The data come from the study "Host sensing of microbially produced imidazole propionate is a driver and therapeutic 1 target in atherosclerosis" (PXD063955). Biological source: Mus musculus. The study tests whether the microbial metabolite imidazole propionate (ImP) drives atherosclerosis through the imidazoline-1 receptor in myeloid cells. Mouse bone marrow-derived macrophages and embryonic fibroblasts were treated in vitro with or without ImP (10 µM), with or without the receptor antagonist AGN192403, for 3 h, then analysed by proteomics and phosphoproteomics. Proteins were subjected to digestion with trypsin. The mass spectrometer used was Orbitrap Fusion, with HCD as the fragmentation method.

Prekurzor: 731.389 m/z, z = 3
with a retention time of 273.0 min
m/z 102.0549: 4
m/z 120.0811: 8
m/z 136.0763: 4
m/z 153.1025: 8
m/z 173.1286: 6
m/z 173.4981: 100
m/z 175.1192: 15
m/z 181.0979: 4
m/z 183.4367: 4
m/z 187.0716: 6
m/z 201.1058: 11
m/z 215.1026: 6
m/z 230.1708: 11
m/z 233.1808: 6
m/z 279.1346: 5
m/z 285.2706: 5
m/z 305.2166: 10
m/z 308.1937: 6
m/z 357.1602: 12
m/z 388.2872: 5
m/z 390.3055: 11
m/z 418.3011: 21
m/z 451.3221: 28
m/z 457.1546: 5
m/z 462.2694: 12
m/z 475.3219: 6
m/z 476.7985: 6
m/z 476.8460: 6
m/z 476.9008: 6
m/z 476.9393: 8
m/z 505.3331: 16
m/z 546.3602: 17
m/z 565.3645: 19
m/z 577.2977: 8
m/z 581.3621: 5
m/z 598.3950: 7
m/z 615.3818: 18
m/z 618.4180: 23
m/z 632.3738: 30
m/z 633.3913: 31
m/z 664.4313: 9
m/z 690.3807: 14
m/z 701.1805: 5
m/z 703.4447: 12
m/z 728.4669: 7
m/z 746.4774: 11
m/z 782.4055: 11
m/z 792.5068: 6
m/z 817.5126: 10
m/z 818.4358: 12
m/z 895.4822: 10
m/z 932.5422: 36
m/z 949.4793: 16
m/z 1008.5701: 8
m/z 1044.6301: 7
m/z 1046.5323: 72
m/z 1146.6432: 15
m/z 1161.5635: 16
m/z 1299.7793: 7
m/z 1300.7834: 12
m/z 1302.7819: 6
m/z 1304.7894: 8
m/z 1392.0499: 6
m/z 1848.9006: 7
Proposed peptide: [+304.2071]-IGASLADVDPMQLDTSVR
Confidence: 99%
Runners-up: n/a
Calculated monoisotopic mass: 2191.1479 Da; Bonds covered: 15 of 17; Protein: ATPase family AAA domain-containing protein 2 (Atad2, Q8CDM1); Position in protein: 62-79; Taxon: Mus musculus; Observed mass: 2191.145 Da; Residues whose order the peaks leave open: T15-V17
Assigned peaks: y(9) at 1046.53; b(7) at 932.54; b(4) at 633.39; b(1) at 418.30; b(4)-H2O at 615.38; b(3) at 546.36; y(8) at 949.48; y(10) at 1161.56; b(9) at 1146.64; y(1) at 175.12; y(6) at 690.38; y(7) at 818.44; y(4) at 462.27; PMQ internal at 357.16; b(5) at 746.48; a(1) at 390.31; b(6) at 817.51; whole tag at 305.22; y(5) at 577.30; b(5)-H2O at 728.47; b(2) at 475.32; AD internal at 187.07; DV internal at 215.10